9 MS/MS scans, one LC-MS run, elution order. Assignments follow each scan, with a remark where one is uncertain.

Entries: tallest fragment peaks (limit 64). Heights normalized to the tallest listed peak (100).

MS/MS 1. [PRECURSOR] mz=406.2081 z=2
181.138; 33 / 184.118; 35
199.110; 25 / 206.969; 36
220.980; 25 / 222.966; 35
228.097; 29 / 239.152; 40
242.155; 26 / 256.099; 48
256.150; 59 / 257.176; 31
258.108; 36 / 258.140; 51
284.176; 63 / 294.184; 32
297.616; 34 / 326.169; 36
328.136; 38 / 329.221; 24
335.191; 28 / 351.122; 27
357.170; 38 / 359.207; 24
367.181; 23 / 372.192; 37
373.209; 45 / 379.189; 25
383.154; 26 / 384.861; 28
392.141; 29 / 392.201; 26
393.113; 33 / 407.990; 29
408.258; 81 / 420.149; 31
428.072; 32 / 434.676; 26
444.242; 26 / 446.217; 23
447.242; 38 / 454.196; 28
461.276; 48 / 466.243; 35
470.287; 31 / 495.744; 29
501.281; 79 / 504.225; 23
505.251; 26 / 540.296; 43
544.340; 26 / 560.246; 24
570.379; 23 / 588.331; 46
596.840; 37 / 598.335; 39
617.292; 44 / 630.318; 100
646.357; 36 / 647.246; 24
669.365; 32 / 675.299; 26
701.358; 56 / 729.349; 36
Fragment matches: none
Leading candidate: no confident match

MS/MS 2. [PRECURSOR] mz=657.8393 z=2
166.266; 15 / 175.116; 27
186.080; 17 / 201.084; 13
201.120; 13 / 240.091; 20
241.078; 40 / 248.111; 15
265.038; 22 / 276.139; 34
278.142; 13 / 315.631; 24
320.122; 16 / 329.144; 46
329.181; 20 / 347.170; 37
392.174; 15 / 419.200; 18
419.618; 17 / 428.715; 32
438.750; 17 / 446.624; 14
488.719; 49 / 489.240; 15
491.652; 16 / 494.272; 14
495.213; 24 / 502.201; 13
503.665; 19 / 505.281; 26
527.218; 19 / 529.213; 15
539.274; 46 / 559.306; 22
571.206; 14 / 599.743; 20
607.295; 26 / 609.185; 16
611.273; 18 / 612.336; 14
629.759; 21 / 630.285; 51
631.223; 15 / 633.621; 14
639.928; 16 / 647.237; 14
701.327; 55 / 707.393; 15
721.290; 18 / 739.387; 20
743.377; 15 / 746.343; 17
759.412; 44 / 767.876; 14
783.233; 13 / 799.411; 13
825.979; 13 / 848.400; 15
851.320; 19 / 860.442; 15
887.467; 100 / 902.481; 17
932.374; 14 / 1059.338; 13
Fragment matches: none
Leading candidate: no peptide assigned

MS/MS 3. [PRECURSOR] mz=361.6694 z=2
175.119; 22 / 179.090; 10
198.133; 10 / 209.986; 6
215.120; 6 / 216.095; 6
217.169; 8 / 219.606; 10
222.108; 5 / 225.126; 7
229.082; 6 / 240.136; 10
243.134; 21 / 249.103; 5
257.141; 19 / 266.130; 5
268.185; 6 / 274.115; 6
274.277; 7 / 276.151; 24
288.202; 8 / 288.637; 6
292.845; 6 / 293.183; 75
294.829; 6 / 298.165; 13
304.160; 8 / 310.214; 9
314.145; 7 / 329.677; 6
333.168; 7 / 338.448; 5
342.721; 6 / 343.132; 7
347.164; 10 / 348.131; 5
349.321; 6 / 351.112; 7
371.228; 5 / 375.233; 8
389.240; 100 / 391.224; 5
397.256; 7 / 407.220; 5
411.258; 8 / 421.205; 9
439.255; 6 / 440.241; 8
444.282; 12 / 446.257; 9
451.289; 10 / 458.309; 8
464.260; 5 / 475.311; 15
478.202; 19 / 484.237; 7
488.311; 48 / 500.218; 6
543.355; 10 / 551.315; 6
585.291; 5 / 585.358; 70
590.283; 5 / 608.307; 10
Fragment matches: none
Leading candidate: no reliable match

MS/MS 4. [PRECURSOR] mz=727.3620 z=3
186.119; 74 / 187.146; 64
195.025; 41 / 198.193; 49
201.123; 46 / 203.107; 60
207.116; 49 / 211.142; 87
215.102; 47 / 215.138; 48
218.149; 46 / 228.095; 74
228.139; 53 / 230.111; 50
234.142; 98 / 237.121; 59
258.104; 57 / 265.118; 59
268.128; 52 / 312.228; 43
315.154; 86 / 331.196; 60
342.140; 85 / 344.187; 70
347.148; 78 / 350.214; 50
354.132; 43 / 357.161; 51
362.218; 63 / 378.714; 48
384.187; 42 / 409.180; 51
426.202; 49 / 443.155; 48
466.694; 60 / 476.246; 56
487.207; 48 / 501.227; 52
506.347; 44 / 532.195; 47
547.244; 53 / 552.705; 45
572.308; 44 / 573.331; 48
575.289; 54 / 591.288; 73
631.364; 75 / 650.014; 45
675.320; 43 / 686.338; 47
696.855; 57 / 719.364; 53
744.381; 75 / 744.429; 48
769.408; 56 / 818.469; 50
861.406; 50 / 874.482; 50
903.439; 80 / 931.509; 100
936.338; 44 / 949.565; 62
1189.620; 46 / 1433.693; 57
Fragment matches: none
Leading candidate: unidentified

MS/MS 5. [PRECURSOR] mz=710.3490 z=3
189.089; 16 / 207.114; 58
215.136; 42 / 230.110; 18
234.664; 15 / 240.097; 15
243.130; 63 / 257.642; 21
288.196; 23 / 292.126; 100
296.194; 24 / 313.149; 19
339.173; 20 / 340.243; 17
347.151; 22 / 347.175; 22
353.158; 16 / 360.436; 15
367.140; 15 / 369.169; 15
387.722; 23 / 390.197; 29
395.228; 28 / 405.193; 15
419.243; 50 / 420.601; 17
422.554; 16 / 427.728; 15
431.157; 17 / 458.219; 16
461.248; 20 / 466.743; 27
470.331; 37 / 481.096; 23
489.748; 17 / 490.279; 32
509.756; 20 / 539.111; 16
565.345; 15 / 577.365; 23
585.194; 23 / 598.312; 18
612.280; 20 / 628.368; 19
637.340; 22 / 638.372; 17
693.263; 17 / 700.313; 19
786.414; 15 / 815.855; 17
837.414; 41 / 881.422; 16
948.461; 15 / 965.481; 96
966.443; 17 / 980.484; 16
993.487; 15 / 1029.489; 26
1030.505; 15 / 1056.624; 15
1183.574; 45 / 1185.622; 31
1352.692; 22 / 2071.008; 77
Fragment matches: none
Leading candidate: no peptide assigned

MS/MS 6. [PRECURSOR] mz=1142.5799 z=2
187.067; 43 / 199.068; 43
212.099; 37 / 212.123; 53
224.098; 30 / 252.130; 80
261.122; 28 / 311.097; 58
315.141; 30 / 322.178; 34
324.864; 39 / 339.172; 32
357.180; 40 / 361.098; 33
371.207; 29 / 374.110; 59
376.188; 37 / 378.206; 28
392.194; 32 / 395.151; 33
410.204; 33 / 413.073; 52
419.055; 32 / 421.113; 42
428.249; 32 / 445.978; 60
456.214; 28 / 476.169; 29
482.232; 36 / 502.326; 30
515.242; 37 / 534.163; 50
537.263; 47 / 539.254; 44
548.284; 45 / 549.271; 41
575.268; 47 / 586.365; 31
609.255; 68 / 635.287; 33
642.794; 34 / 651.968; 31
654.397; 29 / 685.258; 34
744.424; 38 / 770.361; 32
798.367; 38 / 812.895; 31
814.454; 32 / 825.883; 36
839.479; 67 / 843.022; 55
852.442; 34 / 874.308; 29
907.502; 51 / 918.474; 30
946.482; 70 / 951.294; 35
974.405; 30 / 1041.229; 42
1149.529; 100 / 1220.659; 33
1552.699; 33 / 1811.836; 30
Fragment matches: none
Leading candidate: no reliable match

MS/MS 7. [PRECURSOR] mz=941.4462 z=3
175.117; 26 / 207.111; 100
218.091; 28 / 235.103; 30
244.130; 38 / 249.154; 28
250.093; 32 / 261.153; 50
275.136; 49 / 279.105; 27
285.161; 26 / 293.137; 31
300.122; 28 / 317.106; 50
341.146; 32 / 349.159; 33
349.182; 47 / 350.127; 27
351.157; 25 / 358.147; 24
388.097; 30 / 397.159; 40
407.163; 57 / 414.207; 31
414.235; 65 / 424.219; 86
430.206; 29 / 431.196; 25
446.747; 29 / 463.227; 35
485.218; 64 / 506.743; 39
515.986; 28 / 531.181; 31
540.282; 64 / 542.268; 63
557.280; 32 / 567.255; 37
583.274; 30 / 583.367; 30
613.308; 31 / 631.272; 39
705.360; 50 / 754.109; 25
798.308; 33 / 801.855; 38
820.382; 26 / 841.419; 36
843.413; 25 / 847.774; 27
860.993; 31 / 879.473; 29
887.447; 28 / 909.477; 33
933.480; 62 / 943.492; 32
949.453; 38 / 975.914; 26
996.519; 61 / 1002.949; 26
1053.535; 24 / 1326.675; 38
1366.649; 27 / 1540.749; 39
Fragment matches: none
Leading candidate: no reliable match

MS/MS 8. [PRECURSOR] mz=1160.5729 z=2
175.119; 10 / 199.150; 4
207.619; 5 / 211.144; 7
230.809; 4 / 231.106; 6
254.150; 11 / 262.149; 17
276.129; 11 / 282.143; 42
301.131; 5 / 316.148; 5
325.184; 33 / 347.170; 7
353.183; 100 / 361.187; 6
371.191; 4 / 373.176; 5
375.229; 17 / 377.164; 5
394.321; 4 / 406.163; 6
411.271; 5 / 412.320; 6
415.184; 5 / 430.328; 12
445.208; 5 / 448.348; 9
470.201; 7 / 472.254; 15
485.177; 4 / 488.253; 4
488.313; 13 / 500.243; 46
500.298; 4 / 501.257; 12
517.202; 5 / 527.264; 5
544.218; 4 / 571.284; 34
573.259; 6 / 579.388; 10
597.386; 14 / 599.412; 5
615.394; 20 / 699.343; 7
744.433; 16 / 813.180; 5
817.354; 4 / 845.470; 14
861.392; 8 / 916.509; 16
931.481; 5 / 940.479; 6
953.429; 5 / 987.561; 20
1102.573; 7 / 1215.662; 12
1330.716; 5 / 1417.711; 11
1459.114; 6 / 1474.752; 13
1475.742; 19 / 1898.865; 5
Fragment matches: none
Leading candidate: not identified

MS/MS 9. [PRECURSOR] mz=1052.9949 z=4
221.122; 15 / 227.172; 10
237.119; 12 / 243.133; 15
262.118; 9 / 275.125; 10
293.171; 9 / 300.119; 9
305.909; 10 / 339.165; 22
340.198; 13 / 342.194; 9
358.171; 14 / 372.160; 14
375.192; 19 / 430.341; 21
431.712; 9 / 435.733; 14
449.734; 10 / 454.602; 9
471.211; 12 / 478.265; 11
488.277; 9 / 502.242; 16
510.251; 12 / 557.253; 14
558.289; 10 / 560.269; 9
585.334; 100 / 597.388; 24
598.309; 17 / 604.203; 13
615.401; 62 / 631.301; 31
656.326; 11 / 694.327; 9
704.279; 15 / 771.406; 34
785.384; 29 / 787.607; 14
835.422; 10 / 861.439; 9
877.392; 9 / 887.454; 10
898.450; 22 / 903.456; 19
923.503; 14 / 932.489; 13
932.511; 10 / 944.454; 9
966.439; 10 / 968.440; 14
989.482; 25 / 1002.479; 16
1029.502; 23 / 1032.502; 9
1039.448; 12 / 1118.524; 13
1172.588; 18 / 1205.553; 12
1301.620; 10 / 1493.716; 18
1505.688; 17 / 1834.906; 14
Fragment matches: none
Leading candidate: no reliable match

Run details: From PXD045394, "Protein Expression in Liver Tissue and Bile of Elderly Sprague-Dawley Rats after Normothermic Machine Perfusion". The sample is from Rattus norvegicus. The study asks how donor age affects liver graft quality during normothermic ex vivo machine perfusion. Livers from 3- and 12-month-old rats were either perfused for 6 hours at 37 °C or kept in static cold storage as reference (6 per group). Liver tissue and bile after perfusion were analysed by label-free proteomics. The sample: strain: Sprague-Dawley; material: liver tissue. Enzyme: trypsin. The instrument used was impact II.